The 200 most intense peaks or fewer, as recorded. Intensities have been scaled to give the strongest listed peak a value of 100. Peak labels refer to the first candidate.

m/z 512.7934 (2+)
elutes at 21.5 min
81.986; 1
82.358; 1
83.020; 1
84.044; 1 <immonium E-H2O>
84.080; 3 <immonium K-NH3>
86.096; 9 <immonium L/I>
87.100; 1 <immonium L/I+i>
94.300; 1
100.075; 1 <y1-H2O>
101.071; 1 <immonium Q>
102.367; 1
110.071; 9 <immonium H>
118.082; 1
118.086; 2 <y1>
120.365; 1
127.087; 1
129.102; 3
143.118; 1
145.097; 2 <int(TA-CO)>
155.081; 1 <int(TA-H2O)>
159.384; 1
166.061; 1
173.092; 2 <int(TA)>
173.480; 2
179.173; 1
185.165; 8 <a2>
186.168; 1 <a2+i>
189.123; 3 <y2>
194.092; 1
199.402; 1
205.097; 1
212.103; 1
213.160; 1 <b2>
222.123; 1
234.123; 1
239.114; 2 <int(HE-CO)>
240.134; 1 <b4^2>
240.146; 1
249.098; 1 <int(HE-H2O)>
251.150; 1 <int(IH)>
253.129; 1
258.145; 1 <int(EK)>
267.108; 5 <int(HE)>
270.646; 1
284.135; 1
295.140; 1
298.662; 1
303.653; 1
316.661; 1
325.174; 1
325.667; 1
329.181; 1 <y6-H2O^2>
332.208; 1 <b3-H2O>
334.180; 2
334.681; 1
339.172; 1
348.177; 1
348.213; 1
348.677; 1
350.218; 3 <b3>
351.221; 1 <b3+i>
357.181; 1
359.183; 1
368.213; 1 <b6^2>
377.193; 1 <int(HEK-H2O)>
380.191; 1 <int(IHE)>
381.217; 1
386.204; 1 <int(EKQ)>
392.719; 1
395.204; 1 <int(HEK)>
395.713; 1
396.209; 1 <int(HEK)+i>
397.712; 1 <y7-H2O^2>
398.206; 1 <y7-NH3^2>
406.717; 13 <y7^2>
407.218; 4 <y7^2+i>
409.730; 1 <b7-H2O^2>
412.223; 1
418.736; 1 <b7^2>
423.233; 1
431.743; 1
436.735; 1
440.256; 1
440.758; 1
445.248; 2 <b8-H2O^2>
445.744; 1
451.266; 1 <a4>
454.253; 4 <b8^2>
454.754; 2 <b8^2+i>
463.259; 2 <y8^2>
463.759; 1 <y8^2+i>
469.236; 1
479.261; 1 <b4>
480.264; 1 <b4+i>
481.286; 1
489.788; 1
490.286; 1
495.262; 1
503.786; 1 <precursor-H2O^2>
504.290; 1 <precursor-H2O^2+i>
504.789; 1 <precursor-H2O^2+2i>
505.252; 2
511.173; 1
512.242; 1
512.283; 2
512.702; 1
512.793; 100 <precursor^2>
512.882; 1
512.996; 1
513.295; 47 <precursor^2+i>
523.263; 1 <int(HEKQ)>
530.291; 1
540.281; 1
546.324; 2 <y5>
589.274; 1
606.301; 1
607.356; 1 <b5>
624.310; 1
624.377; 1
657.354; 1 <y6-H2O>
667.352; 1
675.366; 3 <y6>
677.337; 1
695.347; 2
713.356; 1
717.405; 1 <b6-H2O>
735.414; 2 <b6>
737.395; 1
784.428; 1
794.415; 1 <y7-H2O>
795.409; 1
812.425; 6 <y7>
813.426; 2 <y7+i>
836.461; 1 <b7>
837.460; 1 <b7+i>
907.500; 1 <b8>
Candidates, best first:
* VIHEKQTAV: near certain
PTMs: none | Elemental formula: C45H77N13O14 | Monoisotopic mass: 1023.5713 Da | Explained intensity: 85% | Backbone bonds with an ion: 8 of 8 | Source protein: Protein PRRC1 (PRRC1, Q96M27) | Location: 321-329 | Taxon: Homo sapiens | Residues whose order the peaks leave open: none

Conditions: The sample is from Homo sapiens. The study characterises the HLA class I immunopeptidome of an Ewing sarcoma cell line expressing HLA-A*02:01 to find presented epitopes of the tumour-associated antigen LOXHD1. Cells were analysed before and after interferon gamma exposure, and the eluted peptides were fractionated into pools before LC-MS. Sample conditions: run type: fraction series; strain: SK-N-MC expressing HLA-A*02:01; material: cells; health: Ewing sarcoma; treatment: interferon gamma; dose: 100 IU/mL; time: 24 h; extract: HLA class I peptides (bb7.2 immunoprecipitation); fraction: 9. Enzyme field: none; sample not digested. The mass spectrometer used was Orbitrap Fusion, with HCD as the fragmentation method.